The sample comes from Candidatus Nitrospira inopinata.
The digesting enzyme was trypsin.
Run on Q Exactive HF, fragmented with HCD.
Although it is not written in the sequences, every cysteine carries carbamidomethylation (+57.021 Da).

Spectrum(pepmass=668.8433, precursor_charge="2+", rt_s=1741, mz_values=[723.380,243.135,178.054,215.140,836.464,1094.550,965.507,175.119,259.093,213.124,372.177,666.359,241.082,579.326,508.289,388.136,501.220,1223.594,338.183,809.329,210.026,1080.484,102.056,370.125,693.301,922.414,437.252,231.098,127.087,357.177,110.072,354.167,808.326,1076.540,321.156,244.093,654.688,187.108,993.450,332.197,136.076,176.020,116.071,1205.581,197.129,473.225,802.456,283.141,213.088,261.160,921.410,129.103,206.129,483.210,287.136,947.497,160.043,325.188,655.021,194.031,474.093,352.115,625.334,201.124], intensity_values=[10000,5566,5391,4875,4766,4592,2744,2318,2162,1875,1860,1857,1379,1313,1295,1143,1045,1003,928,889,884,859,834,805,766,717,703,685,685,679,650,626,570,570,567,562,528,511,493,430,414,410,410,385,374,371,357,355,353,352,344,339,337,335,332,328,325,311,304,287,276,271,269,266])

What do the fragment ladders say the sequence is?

Taking the precursor at m/z 668.8433 with its charge of 2+, we get a neutral mass of 1335.672 Da.

y ladder as read from the C-terminus, with water plus a proton (19.018) as the base:
y1 175.119: +156.101 = R
y2 338.183: +163.064 = Y
y3 437.252: +99.069 = V
y4 508.289: +71.037 = A
y5 579.326: +71.037 = A
y6 666.359: +87.033 = S
y7 723.380: +57.021 = G
y8 836.464: +113.084 = L/I
y9 965.507: +129.043 = E
y10 1094.550: +129.043 = E
y11 1223.594: +129.044 = E
End of the y ladder to MH+: 113.09 = L/I

Reading from the N-terminal end, the b series starts at a proton (1.007):
b2 243.135: +242.128 = a gap, perhaps E + L/I, or K + N
b3 372.177: +129.042 = E
b4 501.220: +129.043 = E

So the match is IEEELGSAAVYR, and its mass works out to 1335.667 Da. The ladders do not distinguish L from I.

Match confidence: 99%
Peak labels: imm. E = 102.06; imm. Y = 136.08; y1 = 175.12; a2 = 215.14; EE-CO internal = 231.10; EE-H2O internal = 241.08; b2 = 243.14; EE internal = 259.09; GSAA internal = 287.14; y2-NH3 = 321.16; y2 = 338.18; b3-H2O = 354.17; EEE-H2O internal = 370.13; b3 = 372.18; EEE internal = 388.14; y3 = 437.25; a4 = 473.23; b4-H2O = 483.21; b4 = 501.22; y4 = 508.29; y5 = 579.33; y6 = 666.36; y7 = 723.38; y8 = 836.46; y9-H2O = 947.50; y9 = 965.51; y10-H2O = 1076.54; y10 = 1094.55; y11-H2O = 1205.58; y11 = 1223.59